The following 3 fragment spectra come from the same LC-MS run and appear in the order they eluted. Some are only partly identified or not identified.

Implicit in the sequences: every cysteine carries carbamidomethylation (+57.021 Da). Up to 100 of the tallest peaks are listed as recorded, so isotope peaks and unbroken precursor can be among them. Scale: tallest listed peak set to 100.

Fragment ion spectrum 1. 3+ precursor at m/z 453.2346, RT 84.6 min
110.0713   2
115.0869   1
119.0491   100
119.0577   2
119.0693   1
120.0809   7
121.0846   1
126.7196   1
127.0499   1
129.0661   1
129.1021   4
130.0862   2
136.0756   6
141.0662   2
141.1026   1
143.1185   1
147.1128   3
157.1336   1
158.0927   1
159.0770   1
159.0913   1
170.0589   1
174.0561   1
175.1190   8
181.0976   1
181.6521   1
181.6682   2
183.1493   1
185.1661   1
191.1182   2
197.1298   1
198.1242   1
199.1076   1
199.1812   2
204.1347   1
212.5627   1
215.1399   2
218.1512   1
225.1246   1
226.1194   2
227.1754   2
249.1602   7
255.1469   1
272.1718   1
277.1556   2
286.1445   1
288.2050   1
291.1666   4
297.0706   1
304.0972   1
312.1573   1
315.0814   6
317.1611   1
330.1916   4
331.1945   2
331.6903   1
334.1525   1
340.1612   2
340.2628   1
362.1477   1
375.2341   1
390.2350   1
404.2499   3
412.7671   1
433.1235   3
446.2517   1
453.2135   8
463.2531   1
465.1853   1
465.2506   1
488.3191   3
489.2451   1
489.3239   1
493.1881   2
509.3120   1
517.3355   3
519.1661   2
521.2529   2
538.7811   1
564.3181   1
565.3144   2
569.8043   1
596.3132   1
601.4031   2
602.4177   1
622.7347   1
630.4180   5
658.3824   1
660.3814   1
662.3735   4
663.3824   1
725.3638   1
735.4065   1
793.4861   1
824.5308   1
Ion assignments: no assignments
Possible identities: no confident match

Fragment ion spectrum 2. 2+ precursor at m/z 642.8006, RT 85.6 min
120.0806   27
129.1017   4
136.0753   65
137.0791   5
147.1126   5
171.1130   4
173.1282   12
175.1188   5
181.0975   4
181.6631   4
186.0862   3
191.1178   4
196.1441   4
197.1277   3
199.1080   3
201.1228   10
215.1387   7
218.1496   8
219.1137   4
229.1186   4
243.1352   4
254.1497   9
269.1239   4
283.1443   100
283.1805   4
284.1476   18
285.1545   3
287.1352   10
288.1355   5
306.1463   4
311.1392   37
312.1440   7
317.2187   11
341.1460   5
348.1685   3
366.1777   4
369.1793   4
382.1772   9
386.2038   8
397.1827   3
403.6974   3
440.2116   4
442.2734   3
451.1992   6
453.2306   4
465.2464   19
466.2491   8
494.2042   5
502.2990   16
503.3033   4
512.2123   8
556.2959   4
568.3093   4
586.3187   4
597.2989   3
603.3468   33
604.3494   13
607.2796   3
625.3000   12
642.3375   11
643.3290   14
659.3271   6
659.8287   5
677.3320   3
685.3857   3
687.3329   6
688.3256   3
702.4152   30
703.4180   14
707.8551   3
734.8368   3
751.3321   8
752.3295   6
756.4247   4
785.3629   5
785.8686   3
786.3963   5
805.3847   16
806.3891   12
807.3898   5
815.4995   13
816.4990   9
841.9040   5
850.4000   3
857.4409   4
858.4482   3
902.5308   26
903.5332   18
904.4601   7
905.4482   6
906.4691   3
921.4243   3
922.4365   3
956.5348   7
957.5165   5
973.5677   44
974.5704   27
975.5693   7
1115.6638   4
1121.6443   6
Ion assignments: no assignments
Possible identities: unknown
Seems to contain ions of: YFASLVTGQVAK (2+, m/z 642.35): 147.1126 (y_1); 218.1496 (y_2); 311.1392 (b_2); 317.2187 (y_3); 382.1772 (b_3); 502.2990 (y_5); 603.3468 (y_6); 702.4152 (y_7); 815.4995 (y_8); 902.5308 (y_9); 973.5677 (y_10)

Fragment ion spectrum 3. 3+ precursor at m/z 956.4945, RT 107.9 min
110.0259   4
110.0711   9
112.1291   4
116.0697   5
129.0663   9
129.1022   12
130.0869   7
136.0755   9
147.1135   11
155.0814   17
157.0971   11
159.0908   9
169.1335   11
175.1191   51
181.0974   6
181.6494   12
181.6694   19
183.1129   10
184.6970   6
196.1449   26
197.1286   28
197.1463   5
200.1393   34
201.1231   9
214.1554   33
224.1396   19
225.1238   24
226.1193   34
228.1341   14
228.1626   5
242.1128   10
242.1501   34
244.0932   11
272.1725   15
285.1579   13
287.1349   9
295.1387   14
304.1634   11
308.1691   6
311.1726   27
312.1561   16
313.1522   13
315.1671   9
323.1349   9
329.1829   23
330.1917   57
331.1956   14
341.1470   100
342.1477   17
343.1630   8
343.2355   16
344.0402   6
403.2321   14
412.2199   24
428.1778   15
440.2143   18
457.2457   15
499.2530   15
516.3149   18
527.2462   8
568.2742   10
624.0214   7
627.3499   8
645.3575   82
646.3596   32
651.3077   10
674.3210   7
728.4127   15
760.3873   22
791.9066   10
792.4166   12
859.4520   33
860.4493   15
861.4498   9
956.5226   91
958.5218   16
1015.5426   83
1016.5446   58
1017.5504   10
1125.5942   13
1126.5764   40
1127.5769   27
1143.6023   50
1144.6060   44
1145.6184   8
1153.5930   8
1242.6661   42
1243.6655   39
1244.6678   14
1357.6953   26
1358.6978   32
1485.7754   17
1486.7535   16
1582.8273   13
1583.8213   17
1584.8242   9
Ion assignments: no assignments
Possible identities: none found
Seems to contain ions of: QLSPGADVQGVVDELVER (2+, m/z 955.99): 175.1191 (y_1); 242.1501 (b_2); 304.1634 (y_2); 329.1829 (b_3); 403.2321 (y_3); 516.3149 (y_4); 645.3575 (y_5); 760.3873 (y_6); 859.4520 (y_7); 958.5218 (y_8); 1015.5426 (y_9); 1143.6023 (y_10); 1242.6661 (y_11); 1357.6953 (y_12)

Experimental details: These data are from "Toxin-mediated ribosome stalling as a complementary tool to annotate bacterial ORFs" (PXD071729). Species: Mycobacterium tuberculosis H37Rv. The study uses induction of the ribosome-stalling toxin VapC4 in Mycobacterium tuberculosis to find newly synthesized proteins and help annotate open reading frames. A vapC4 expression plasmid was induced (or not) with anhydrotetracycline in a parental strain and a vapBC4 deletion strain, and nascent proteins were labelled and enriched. Proteolytic enzyme: trypsin. MS used: Orbitrap Eclipse.